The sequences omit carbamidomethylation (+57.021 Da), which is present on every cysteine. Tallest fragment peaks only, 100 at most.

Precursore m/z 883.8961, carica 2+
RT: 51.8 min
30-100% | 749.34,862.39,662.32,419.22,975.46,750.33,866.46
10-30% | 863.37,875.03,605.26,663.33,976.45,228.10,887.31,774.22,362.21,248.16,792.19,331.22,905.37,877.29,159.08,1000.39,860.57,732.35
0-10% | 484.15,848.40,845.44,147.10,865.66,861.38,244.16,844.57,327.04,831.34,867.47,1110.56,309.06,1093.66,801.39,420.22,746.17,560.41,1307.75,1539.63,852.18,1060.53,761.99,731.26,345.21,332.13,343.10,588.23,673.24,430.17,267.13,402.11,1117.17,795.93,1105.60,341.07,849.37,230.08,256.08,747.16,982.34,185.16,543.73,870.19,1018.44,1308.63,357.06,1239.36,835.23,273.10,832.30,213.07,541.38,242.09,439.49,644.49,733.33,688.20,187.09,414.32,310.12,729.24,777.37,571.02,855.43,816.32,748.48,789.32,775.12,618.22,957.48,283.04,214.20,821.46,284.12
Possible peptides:
- DAVQNCCGISKTEER | confident
PTMs: only the fixed ones | Molecular formula: C68H115N23O28S2 | Monoisotopic mass: 1765.7723 Da | Precursor error: +3.0 ppm | Bond coverage: 7 of 14 | Protein: Cartilage intermediate layer protein 1 (CILP, O75339) | Precursor neutral mass: 1765.778 Da | Order taken from the database: D1-A2, V3-Q4, N5-C6, K11-R15
Annotated peaks: 159.08 is a2, 187.09 is b2, 414.32 is b4, 662.32 is y5, 663.33 is y5 iso1, 688.20 is b6, 731.26 is y6-H2O, 749.34 is y6, 750.33 is y6 iso1, 831.34 is b7-NH3, 844.57 is y7-H2O, 845.44 is y7-NH3, 848.40 is b7, 849.37 is b7 iso1, 862.39 is y7, 863.37 is y7 iso1, 875.03 is prec-H2O++, 877.29 is a8, 887.31 is b8-H2O, 905.37 is b8, 1000.39 is b9-H2O, 1018.44 is b9, 1105.60 is b10

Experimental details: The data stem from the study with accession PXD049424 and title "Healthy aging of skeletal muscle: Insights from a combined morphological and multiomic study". Material from Homo sapiens was analysed. Cryosections lysed in SDS buffer with sonication, reduced (TCEP), alkylated (IAA), S-Trap trypsin digestion; nano-LC C18 120 min gradient, DIA acquisition on Orbitrap with iRT standards; MaxQuant library-based LFQ. Sample conditions: material: skeletal muscle biopsy; clinical group: healthy (no neuromuscular disorder); extract: whole tissue protein lysate, tryptic digest. Protease used: trypsin. The mass spectrometer used was Orbitrap Fusion Lumos, with HCD as the fragmentation method. Expect fragment mass errors of up to 0.5 m/z.